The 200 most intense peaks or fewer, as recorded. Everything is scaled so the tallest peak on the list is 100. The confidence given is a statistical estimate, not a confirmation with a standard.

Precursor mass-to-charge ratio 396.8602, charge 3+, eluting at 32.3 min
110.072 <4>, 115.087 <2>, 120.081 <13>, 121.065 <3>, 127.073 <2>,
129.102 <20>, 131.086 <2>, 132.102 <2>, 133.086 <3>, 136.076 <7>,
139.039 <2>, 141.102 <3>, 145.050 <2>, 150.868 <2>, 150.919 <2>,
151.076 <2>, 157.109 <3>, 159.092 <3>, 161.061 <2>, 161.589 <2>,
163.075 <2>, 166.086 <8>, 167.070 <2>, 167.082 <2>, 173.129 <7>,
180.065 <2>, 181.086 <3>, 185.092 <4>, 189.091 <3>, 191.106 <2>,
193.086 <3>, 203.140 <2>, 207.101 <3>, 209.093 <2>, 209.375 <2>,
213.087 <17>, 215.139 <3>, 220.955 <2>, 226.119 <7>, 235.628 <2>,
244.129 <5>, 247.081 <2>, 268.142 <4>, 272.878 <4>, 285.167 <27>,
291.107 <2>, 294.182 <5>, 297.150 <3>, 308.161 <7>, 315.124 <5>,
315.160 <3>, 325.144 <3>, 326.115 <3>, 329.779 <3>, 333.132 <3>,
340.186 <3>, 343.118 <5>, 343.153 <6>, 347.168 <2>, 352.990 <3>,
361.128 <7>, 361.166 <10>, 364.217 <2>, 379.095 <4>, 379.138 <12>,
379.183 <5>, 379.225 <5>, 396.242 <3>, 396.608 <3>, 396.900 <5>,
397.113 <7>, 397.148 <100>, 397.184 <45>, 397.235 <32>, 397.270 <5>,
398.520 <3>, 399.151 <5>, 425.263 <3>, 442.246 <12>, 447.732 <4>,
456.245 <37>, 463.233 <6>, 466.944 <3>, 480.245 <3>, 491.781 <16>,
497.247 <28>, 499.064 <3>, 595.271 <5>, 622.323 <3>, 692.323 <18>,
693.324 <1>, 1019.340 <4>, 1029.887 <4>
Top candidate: RQPDPDADKF, confident, 99%
Modifications: none; Monoisotopic mass: 1187.5571 Da; Intensity explained: 18%; Bond coverage: 6 of 9; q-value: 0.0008; Source protein: Protein prune homolog 2 (PRUNE2, Q8WUY3); Protein positions: 1913-1922; Taxon: Homo sapiens; Order taken from the database: R1-Q2, P3-D4, A7-D8
Fragment assignments: 166.086 is y1; 294.182 is y2; 480.245 is y4; 595.271 is y5; 692.323 is y6; 285.167 is b2; 497.247 is b4; 268.142 is b2-NH3; 399.151 is int. DPDA; 120.081 is imm. F; 693.324 is y6 13C

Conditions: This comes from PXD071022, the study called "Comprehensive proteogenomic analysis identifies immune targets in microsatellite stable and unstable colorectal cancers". Sample species: Homo sapiens. Conditions of this sample: material: primary tumor tissue (colon); clinical group: mucinous adenocarcinoma; extract: HLA class I peptides (W6/32 immunoprecipitation). Which protease was used? None; the peptides were measured undigested. Instrument | Orbitrap Ascend.